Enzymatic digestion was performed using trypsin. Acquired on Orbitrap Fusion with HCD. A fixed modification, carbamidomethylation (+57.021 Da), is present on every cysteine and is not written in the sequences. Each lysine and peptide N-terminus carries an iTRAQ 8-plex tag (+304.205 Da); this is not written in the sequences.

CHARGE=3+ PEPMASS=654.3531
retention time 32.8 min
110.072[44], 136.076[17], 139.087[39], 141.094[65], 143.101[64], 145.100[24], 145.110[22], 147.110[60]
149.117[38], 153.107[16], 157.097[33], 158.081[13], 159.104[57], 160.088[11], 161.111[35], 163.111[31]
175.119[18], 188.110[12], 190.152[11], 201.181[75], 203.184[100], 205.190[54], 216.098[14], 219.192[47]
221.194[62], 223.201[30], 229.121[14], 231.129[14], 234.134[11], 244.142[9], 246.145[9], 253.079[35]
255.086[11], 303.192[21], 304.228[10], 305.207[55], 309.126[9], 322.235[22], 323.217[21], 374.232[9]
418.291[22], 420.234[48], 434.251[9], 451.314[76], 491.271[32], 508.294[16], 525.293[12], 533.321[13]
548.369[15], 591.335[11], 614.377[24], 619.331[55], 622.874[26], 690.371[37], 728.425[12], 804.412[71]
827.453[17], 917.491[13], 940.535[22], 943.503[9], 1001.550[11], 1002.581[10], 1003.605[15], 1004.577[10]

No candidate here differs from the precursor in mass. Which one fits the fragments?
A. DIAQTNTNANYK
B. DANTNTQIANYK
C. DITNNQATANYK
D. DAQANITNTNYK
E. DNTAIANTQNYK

Best fit: D

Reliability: 99%
Fragment ions:
136.076,imm(Y)
305.207,cleaved tag
420.234,b1+
451.314,y1+
491.271,b2+
591.335,a3+
614.377,y2+
619.331,b3+
690.371,b4+
728.425,y3+
804.412,b5+
917.491,b6+
943.503,y5+